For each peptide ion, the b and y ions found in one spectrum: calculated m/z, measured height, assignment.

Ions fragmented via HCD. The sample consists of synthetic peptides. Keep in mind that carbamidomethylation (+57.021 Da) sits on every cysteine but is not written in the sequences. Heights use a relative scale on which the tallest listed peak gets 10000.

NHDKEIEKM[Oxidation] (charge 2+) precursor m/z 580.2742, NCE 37
- Masse 166.0532 Int. 10000 (y1)
- Masse 252.1091 Int. 3899 (b2)
- Masse 294.1482 Int. 1700 (y2)
- Masse 367.1360 Int. 1100 (b3)
- Masse 423.1908 Int. 600 (y3)
- Masse 497.7513 Int. 600 (b8(2+))
- Masse 523.2527 Int. 1200 (y8(2+))
- Masse 624.2736 Int. 700 (b5)
- Masse 737.3577 Int. 700 (b6)
- Masse 793.4124 Int. 1000 (y6)
- Masse 866.4003 Int. 600 (b7)
- Masse 908.4393 Int. 500 (y7)

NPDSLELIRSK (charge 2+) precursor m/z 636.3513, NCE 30
- Masse 147.1128 Int. 700 (y1)
- Masse 212.1030 Int. 1600 (b2)
- Masse 234.1448 Int. 700 (y2)
- Masse 327.1299 Int. 1000 (b3)
- Masse 390.2459 Int. 2500 (y3)
- Masse 414.1619 Int. 800 (b4)
- Masse 503.3300 Int. 1899 (y4)
- Masse 530.8035 Int. 2700 (y9(2+))
- Masse 579.3299 Int. 10000 (y10(2+))
- Masse 616.4141 Int. 2900 (y5)
- Masse 656.2886 Int. 1000 (b6)
- Masse 745.4567 Int. 4700 (y6)
- Masse 769.3727 Int. 600 (b7)
- Masse 858.5407 Int. 2100 (y7)
- Masse 945.5728 Int. 3899 (y8)
- Masse 1038.5579 Int. 600 (b9)
- Masse 1060.5997 Int. 2500 (y9)

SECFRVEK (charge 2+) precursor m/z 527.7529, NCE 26
- Masse 147.1128 Int. 10000 (y1)
- Masse 217.0819 Int. 8809 (b2)
- Masse 276.1554 Int. 1786 (y2)
- Masse 377.1125 Int. 952 (b3)
- Masse 419.7156 Int. 2500 (y6(2+))
- Masse 531.3250 Int. 1904 (y4)
- Masse 678.3933 Int. 3096 (y5)
- Masse 680.2820 Int. 833 (b5)
- Masse 779.3505 Int. 952 (b6)
- Masse 838.4240 Int. 4404 (y6)
- Masse 908.3931 Int. 1666 (b7)

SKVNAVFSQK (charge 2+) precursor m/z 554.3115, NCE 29
- Masse 147.1128 Int. 1100 (y1)
- Masse 216.1343 Int. 6201 (b2)
- Masse 275.1714 Int. 400 (y2)
- Masse 315.2027 Int. 2900 (b3)
- Masse 362.2034 Int. 1801 (y3)
- Masse 429.2456 Int. 400 (b4)
- Masse 500.2827 Int. 600 (b5)
- Masse 509.2718 Int. 2700 (y4)
- Masse 510.7955 Int. 1899 (y9(2+))
- Masse 599.3511 Int. 900 (b6)
- Masse 608.3402 Int. 1899 (y5)
- Masse 679.3774 Int. 2100 (y6)
- Masse 746.4196 Int. 700 (b7)
- Masse 793.4203 Int. 7202 (y7)
- Masse 833.4516 Int. 300 (b8)
- Masse 892.4887 Int. 10000 (y8)
- Masse 961.5101 Int. 500 (b9)